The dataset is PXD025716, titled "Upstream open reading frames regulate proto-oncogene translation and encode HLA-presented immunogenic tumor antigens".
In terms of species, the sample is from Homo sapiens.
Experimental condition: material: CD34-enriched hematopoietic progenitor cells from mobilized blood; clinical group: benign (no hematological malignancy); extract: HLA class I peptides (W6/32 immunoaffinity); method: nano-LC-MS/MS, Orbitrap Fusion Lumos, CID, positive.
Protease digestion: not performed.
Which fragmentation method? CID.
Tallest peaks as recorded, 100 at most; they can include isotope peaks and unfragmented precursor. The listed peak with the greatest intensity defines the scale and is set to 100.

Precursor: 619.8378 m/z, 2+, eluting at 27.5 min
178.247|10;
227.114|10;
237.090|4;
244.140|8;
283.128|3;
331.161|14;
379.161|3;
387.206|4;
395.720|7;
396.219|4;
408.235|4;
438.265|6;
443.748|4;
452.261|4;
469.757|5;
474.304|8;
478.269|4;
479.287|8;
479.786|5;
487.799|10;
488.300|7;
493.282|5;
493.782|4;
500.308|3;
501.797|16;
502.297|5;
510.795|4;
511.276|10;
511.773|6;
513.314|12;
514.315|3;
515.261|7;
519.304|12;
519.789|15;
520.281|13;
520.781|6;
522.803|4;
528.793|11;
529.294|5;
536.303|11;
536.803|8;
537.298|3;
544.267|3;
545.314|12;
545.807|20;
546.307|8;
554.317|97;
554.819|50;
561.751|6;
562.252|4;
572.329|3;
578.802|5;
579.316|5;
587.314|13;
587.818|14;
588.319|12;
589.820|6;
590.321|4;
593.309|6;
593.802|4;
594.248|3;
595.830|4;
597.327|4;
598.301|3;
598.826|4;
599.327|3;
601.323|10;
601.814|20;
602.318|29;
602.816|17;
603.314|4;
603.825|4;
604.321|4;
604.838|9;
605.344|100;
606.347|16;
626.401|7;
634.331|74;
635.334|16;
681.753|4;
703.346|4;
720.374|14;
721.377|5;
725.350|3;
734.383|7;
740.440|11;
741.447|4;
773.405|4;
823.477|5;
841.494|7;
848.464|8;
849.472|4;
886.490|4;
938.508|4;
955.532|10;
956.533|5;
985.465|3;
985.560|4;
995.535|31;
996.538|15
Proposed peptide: SRFKDRIVSM (99%)
Modifications: none
Chemical formula: C53H91N17O15S
Explained intensity: 41%
Cleavages seen: 8 of 9
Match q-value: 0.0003
Protein match: Cohesin subunit SA-2 (STAG2, Q8N3U4)
Position in protein: 369-378
Observed mass: 1237.661 Da
Order not shown by the fragments: S1-R2
Fragment annotation:
y5	605.344
b5	634.331
y8	995.535
b8++	501.797
b5 iso1	635.334
y5 iso1	606.347
y8 iso1	996.538
y6	720.374
b4	519.304
int(KDRI)	513.314
b9++	545.314
b9-H2O++	536.303
b2-NH3	227.114
y7	848.464
b2	244.140
b9-H2O++ iso1	536.803
b6++	395.720
b8-NH3++	493.282
y6 iso1	721.377
b8++ iso1	502.297
b8-NH3++ iso1	493.782
b8-NH3	985.560
y7 iso1	849.472
y2	237.090
b7-NH3++	443.748
b7-NH3	886.490
b7++	452.261
b6++ iso1	396.219
b6-NH3	773.405
y6-NH3	703.346
b6-NH3++	387.206
int(KDRI) iso1	514.315